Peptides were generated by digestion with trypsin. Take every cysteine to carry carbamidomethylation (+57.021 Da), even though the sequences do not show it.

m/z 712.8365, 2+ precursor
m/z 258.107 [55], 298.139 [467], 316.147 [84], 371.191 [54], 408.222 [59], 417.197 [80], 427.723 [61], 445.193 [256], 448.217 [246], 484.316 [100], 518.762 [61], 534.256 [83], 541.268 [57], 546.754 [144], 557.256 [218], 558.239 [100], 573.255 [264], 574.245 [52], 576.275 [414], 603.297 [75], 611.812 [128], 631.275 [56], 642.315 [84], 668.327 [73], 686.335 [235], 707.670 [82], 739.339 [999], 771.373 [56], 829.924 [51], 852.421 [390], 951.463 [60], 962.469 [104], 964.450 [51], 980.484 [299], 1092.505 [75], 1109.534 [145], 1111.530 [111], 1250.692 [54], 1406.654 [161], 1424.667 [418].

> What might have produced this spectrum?
DSIEQLYQDWK
Chance of being right: 99%

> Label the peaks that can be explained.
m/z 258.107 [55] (internal EQ), 298.139 [467] (b3-18), 316.147 [84] (b3), 371.191 [54] (internal IEQ), 408.222 [59] (?), 417.197 [80] (a4), 427.723 [61] (?), 445.193 [256] (b4), 448.217 [246] (y3), 484.316 [100] (?), 518.762 [61] (?), 534.256 [83] (internal EQLY), 541.268 [57] (?), 546.754 [144] (y8-17^2+), 557.256 [218] (?), 558.239 [100] (?), 573.255 [264] (b5), 574.245 [52] (?), 576.275 [414] (y4), 603.297 [75] (y9-17^2+), 611.812 [128] (y9^2+), 631.275 [56] (?), 642.315 [84] (?), 668.327 [73] (b6-18), 686.335 [235] (b6), 707.670 [82] (?), 739.339 [999] (y5), 771.373 [56] (?), 829.924 [51] (?), 852.421 [390] (y6), 951.463 [60] (?), 962.469 [104] (y7-18), 964.450 [51] (?), 980.484 [299] (y7), 1092.505 [75] (b9), 1109.534 [145] (y8), 1111.530 [111] (?), 1250.692 [54] (?), 1406.654 [161] (?), 1424.667 [418] (precursor).

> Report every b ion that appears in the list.
b3, b4, b5, b6 and b9.

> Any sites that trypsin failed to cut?
There are none.

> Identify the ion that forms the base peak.
That's y5 at m/z 739.339, in other words the last 5 residues (YQDWK), charge 1+.